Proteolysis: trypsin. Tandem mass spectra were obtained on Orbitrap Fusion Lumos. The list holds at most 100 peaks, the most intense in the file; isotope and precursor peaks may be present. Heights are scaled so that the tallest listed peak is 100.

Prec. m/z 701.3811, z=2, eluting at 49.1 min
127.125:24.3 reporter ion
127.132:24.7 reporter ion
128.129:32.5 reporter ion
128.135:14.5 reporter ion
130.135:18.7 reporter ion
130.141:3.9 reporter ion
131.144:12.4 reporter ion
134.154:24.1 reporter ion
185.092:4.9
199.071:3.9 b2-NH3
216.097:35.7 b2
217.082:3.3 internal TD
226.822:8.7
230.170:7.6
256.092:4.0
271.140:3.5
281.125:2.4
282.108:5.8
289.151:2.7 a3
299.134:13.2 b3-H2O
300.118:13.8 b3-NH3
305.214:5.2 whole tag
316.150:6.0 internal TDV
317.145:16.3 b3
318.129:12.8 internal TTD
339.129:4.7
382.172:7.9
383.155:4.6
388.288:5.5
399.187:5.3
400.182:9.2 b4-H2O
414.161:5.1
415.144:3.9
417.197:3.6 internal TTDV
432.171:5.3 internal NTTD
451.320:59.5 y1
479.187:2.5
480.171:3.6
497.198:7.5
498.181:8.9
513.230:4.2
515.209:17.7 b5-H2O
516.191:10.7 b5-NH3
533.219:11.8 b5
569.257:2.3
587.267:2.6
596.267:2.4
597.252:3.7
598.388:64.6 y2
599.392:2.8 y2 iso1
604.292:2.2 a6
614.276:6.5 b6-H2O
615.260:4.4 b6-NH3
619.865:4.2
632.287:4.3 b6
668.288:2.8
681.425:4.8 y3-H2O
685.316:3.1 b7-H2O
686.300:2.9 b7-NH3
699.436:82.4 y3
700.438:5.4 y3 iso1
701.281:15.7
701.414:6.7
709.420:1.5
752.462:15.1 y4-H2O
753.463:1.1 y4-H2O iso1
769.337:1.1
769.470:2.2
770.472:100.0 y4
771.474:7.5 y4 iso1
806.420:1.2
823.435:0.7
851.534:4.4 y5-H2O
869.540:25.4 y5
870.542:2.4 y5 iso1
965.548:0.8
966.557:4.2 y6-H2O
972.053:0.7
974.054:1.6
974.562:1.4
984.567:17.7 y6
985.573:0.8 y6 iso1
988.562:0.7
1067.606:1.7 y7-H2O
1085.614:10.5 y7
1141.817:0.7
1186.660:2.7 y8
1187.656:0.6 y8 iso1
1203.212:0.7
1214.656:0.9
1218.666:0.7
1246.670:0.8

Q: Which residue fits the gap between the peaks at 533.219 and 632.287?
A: Gap: 99.068 | Match: valine (V) | Residue mass: 99.068

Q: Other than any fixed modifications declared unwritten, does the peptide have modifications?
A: Yes, as follows: a TMTpro tag on K10.

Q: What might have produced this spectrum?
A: TNTTDVATFK(tmtpro), high, 99%

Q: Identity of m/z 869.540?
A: At m/z 869.540 the ion is y5, which denotes the last 5 residues (VATFK), charge 1+.

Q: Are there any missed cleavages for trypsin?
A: Missed cleavages: none.